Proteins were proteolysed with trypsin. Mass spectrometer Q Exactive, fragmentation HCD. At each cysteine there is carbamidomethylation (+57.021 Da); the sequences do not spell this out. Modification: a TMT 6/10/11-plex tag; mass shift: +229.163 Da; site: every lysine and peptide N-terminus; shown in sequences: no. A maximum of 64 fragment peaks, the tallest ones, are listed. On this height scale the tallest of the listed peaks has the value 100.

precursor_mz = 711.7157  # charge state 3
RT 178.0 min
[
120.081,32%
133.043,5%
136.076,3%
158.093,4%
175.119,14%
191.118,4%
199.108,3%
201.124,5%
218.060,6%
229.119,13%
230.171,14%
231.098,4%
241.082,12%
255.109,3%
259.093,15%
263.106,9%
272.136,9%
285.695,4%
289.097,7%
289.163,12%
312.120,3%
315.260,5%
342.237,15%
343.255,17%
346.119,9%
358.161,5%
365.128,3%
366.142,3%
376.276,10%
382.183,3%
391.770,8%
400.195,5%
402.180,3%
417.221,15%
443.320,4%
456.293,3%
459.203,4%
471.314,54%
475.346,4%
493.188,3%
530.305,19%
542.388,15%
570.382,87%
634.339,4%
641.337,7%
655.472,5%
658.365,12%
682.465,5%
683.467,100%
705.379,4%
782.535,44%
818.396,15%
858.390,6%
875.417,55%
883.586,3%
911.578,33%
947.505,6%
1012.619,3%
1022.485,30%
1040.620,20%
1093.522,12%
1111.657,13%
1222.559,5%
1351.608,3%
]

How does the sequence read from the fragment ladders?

The precursor's neutral mass is 2132.125 Da, given m/z 711.7157 and charge 3+.

y series, read from the C-terminus, starting from water plus a proton (19.018):
y1 175.119: +156.101 = R
y2 289.163: +114.044 = N
y3 417.221: +128.058 = Q
y4 530.305: +113.084 = L/I
y5 658.365: +128.060 = Q
y6 818.396: +160.031 = C(+57.02)
y7 875.417: +57.021 = G
y8 1022.485: +147.068 = F
y9 1093.522: +71.037 = A
y10 1222.559: +129.037 = E
y11 1351.608: +129.049 = E
Subtract the last y ion from the whole peptide (MH+): 781.52 = residues left unassigned

b ladder (N-terminus first), start = proton (1.007):
b1 343.255: +342.248 = L/I with the terminal +229.16
b2 471.314: +128.059 = Q
b3 570.382: +99.068 = V
b4 683.467: +113.085 = L/I
b5 782.535: +99.068 = V
b6 911.578: +129.043 = E
b7 1040.620: +129.042 = E
b8 1111.657: +71.037 = A

We match the spectrum to LQVLVEEAFGCQLQNR, calculated mass 2132.125 Da. The ladders do not distinguish L from I.

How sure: high
Explained peaks: 120.081 F immonium; 133.043 C(cam) immonium; 158.093 y1-NH3; 175.119 y1; 201.124 internal-VE-CO; 218.060 internal-GC; 229.119 internal-VE; 230.171 tag ion; 231.098 internal-EE-CO; 241.082 internal-EE-H2O; 259.093 internal-EE; 272.136 y2-NH3; 289.097 internal-CQ; 289.163 y2; 315.260 a1; 343.255 b1; 346.119 internal-GCQ; 358.161 internal-VEE; 365.128 internal-FGC; 400.195 y3-NH3; 402.180 internal-CQL; 417.221 y3; 443.320 a2; 459.203 internal-GCQL; 471.314 b2; 493.188 internal-FGCQ; 530.305 y4; 542.388 a3; 570.382 b3; 641.337 y5-NH3; 655.472 a4; 658.365 y5; 683.467 b4; 782.535 b5; 818.396 y6; 858.390 y7-NH3; 875.417 y7; 883.586 a6; 911.578 b6; 1012.619 a7; 1022.485 y8; 1040.620 b7; 1093.522 y9; 1111.657 b8; 1222.559 y10; 1351.608 y11